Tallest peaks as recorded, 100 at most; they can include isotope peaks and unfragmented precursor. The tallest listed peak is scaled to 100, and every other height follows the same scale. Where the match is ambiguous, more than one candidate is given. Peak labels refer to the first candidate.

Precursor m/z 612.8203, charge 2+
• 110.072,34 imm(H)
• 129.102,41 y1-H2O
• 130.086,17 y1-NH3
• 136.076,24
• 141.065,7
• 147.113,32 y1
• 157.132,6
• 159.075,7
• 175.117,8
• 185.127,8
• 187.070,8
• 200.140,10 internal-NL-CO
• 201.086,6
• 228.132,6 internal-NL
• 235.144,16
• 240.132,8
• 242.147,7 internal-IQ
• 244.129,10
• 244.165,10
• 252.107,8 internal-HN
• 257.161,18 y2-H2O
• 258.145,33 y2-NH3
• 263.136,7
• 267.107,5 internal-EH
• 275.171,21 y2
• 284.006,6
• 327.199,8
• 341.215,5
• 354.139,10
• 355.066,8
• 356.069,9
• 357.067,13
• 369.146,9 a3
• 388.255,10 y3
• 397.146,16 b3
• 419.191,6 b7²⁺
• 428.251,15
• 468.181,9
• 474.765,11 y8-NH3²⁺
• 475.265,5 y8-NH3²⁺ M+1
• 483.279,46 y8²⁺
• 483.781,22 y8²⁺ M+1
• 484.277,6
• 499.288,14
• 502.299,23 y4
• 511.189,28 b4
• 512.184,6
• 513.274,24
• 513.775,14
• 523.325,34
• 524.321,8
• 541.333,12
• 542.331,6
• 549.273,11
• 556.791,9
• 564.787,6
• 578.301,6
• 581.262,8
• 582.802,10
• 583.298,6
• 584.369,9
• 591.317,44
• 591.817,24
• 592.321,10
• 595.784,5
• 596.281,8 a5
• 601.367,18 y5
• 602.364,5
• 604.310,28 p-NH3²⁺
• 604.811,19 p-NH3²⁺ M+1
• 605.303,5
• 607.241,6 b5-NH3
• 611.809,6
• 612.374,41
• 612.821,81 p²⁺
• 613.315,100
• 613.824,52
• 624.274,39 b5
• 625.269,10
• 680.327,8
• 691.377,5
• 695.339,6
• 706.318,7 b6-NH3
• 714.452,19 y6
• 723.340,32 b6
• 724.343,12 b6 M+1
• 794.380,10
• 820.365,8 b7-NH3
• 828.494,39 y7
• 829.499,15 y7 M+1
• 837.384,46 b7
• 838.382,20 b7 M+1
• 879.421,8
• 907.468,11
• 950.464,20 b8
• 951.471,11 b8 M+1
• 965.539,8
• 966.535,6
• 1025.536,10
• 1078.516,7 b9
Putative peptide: [+43.0058]-SEHNLVNIQK - 99%
Molecular formula: C51H85N17O18
Monoisotopic mass: 1223.6258 Da
Precursor error: +0.2 ppm
Intensity explained: 52%
Protein: SAGA-associated factor 29 (SGF29, Q96ES7)
Species: Homo sapiens
Precursor neutral mass: 1223.626 Da

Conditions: In terms of species, the sample is from Homo sapiens. The protease used was trypsin. Fragmentation method: HCD.